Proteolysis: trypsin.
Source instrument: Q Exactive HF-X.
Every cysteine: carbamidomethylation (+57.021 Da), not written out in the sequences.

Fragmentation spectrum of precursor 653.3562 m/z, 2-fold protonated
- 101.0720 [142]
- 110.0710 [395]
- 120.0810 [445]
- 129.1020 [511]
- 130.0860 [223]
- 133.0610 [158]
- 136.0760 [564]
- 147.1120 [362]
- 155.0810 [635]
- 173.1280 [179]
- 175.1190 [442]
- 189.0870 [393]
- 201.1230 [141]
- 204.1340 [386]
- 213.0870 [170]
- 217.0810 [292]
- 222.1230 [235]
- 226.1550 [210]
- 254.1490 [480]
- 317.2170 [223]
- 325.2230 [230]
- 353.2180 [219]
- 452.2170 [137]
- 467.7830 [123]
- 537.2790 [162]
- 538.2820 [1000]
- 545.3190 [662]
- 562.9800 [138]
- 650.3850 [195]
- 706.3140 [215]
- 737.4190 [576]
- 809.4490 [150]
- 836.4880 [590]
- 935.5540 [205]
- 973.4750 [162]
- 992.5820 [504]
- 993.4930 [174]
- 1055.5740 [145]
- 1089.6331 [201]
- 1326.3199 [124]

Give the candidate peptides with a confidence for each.
SEPGVVSYAVLGK
Assignment confidence: 0.99

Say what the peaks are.
545.3190 [y11++], 155.0810 [int. PG], 836.4880 [y8], 737.4190 [y7], 136.0760 [imm(Y)], 129.1020 [y1-H2O], 992.5820 [y10], 254.1490 [int. PGV], 189.0870 [a2], 204.1340 [y2], 147.1120 [y1], 217.0810 [b2], 130.0860 [y1-NH3], 317.2170 [y3], 353.2180 [int. PGVV], 935.5540 [y9], 1089.6331 [y11], 650.3850 [y6], 452.2170 [b5-H2O]

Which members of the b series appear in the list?
b2.